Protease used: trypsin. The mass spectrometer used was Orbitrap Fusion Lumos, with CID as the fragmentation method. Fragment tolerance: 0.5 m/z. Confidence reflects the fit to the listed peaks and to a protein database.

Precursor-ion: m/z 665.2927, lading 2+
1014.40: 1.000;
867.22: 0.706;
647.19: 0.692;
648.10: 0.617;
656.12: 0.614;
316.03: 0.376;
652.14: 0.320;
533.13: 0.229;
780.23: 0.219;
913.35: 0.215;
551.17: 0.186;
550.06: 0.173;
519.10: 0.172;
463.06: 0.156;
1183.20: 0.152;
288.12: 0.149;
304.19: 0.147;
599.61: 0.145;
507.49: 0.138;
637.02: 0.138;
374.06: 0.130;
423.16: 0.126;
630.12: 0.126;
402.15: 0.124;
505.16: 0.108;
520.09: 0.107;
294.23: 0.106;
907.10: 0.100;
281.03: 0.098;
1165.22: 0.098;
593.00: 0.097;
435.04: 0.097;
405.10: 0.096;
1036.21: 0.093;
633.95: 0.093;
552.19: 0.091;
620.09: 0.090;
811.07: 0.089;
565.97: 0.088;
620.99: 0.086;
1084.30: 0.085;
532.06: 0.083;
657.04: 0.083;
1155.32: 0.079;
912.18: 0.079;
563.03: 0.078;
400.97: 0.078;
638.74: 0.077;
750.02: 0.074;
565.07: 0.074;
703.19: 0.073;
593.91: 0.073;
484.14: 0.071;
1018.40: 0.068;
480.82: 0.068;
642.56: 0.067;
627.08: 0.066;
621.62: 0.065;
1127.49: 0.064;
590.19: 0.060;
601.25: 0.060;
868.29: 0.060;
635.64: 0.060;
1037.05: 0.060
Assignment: SC(nem)FSQTQEFK, 99%
Modifications: N-ethylmaleimide on C2
Formula: C58H84N14O20S
Monoisotopic mass: 1328.5707 Da
Error: +0.1 ppm
Intensity explained: 50%
Bond coverage: 8 of 9
From protein: UPAR/Ly6 domain-containing protein (1810065E05Rik, Q9D8K1)
Residues the ladder does not order: F9-K10
Peak identities:
423.16	y3 +EFK
551.17	y4 +Q
652.14	y5 +T
780.23	y6 +Q
867.22	y7 +S
1014.40	y8 +F
621.62	y9 2+ +C(nem)
316.03	b2 +SC(nem)
463.06	b3 +F
550.06	b4 +S
907.10	b7 +QTQ
1036.21	b8 +E
405.10	y3-H2O
533.13	y4-H2O
532.06	b4-H2O
1018.40	b8-H2O
288.12	a2
435.04	a3
1155.32	a9
656.12	p-H2O 2+
552.19	y4 isotope
868.29	y7 isotope
1037.05	b8 isotope